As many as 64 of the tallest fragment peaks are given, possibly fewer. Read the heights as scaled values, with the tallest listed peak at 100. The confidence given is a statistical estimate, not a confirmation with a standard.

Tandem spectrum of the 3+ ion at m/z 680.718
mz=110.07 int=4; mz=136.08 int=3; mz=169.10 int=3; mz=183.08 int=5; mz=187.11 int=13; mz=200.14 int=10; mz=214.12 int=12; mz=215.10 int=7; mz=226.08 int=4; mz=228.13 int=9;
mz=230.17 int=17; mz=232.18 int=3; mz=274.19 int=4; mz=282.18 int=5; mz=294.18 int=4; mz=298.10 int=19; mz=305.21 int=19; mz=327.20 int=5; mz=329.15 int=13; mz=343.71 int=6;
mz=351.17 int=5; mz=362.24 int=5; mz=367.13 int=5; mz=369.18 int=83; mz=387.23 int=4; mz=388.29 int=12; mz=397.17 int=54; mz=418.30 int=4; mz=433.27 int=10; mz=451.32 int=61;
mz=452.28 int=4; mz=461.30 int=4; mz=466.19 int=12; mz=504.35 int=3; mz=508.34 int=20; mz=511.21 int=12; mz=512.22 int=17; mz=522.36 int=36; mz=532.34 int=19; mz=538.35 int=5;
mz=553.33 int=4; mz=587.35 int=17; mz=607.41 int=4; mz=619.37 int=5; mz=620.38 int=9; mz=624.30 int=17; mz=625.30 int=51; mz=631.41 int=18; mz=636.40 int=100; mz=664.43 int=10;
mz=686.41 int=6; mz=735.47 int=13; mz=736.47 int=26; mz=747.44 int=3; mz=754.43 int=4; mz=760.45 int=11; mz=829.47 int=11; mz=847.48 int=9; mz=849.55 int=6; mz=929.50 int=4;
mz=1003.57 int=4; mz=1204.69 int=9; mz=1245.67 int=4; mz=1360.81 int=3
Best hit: (tmtpro)-QVVESVGNQMGVGK(tmtpro) (confidence 0.99)
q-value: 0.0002
Stretches of unproven order: V6-G7, N8-Q9
Explained peaks:
451.32  y1
508.34  y2
305.21  intact tag
532.34  b2
631.41  b3
214.12  internal GVG
760.45  b4
829.47  b5-H2O
433.27  b1
664.43  y4
847.48  b5
607.41  y3
1003.57  b7
1245.67  b9
504.35  a2

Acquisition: Species sampled: Mus musculus. Proteolysis was carried out with trypsin. Measurements were performed with Orbitrap Fusion Lumos as the instrument.